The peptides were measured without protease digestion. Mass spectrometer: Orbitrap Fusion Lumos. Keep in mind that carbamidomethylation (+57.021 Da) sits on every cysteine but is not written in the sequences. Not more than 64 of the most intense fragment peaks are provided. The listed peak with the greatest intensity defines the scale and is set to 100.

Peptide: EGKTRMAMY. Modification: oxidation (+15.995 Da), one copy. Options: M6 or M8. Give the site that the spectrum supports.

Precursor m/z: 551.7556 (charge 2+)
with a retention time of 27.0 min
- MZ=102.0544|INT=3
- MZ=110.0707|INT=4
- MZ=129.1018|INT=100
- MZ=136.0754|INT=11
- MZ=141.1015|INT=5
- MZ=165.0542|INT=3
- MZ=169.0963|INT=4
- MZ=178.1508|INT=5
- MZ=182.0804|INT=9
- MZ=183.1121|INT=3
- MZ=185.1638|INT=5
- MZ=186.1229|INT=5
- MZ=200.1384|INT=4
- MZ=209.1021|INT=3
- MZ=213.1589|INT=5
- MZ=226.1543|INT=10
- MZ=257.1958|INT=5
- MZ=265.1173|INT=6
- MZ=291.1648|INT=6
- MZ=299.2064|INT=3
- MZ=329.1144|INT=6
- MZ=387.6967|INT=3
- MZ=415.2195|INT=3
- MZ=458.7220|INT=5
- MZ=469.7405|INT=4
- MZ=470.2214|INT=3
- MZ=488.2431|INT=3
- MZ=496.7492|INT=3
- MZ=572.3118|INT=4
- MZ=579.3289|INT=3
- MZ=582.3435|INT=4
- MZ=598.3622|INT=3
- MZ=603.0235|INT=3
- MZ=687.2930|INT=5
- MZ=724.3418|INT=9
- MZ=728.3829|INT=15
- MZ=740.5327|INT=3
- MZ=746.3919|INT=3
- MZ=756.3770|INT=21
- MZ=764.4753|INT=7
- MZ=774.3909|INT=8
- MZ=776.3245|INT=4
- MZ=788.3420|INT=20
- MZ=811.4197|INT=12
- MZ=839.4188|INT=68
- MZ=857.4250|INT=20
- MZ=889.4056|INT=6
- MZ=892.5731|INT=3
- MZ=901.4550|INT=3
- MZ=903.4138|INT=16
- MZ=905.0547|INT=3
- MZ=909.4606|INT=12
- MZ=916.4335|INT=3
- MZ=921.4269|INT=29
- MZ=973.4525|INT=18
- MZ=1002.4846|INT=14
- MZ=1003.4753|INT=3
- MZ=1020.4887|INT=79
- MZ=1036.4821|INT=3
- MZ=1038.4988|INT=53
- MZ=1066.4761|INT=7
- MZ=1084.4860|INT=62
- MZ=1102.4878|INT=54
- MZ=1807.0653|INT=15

With the modification on M8 there is a fit to y2 at 329.1144, b7++ at 387.6967 and b7 at 774.3909; with it on M6 there is not. The modification is assigned to M8: EGKTRMAM(ox)Y.

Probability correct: 99%
Annotation: 102.0544 a1; 136.0754 Y immonium; 182.0804 y1; 265.1173 y2-CH4SO; 329.1144 y2; 387.6967 b7++; 458.7220 y7++; 572.3118 b5; 687.2930 y5; 724.3418 y6-CH4SO; 746.3919 a7; 756.3770 b7-H2O; 774.3909 b7; 788.3420 y6; 857.4250 b8-CH4SO; 903.4138 b8-H2O; 909.4606 y8-CH4SO; 916.4335 y7; 921.4269 b8; 973.4525 y8